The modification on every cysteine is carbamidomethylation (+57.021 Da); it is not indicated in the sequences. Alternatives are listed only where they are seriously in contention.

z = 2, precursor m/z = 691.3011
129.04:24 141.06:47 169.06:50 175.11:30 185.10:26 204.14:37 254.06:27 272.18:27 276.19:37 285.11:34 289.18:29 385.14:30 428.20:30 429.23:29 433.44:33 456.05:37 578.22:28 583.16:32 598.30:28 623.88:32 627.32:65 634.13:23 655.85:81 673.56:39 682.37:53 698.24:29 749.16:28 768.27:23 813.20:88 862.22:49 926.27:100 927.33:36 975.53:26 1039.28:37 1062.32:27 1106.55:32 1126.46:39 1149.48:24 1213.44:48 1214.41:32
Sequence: APSSLIDDCM(+15.99)EK - secure, 99%
Elemental formula: C55H92N14O23S2
Calculated mass: 1380.5901 Da
Bond coverage: 9 of 11
Protein: TBC1 domain family member 4 (TBC1D4, O60343)
Taxon: Homo sapiens
Measured neutral mass: 1380.588 Da
Order taken from the database: C9-M10, E11-K12
Peak identities: [(926.27, "y7"), (813.20, "y6"), (655.85, "y11++"), (682.37, "parent-H2O++"), (169.06, "b2"), (1213.44, "y10"), (141.06, "a2"), (1126.46, "y9"), (456.05, "b5"), (276.19, "y2"), (1039.28, "y8"), (927.33, "y7 isotope"), (583.16, "y4"), (1214.41, "y10 isotope"), (428.20, "a5"), (698.24, "y5"), (598.30, "y10-H2O++"), (129.04, "y1-H2O")]

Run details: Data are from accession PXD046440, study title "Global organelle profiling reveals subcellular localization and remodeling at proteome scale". The study's record names Homo sapiens and Human coronavirus OC43. Recorded for this sample: strain: HEK293; material: cells. Enzymatic digestion was performed using trypsin. Fragment spectra were generated by HCD and measured on Orbitrap Fusion Lumos. Fragments were measured at unit resolution, so match them within 0.5 m/z.